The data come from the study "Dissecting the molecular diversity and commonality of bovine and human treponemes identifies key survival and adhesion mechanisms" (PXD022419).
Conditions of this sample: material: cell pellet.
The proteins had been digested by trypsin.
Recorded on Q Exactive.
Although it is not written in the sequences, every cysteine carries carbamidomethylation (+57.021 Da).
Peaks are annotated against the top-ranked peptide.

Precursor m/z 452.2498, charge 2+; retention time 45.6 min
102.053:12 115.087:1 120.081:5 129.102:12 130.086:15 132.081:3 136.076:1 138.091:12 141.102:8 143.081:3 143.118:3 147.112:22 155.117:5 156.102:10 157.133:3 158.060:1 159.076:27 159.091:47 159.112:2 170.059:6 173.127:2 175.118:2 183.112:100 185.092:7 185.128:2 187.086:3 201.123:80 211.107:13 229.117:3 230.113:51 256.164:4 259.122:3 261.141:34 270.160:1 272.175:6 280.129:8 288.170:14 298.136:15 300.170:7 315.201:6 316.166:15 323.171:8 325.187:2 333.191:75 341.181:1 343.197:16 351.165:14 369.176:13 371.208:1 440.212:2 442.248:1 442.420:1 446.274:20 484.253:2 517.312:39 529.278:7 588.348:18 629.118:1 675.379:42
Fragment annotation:
m/z 102.05: a(1)+
m/z 115.09: int AA-CO
m/z 129.10: y(1)-H2O+
m/z 130.09: y(1)-NH3+
m/z 143.08: int AA
m/z 147.11: y(1)+
m/z 157.13: int AL-CO
m/z 159.08: int SA
m/z 159.09: imm(W)
m/z 185.13: int AL
m/z 201.12: a(2)+
m/z 211.11: b(2)-H2O+
m/z 229.12: b(2)+
m/z 230.11: int SAA
m/z 256.16: int AAL
m/z 272.18: int LW-CO
m/z 298.14: b(3)-H2O+
m/z 300.17: int LW
m/z 316.17: y(2)-NH3+
m/z 333.19: y(2)+
m/z 343.20: int SAAL
m/z 369.18: b(4)-H2O+
m/z 371.21: int ALW
m/z 440.21: b(5)-H2O+
m/z 446.27: y(3)+
m/z 517.31: y(4)+
m/z 588.35: y(5)+
m/z 675.38: y(6)+
Top hit: EVSAALWK
Assignment confidence: 99%
Monoisotopic mass: 902.4862 Da | Mass error: -1.2 ppm | Explained intensity: 67% | Observed mass: 902.485 Da | Order not fixed by the main ion series: E1-V2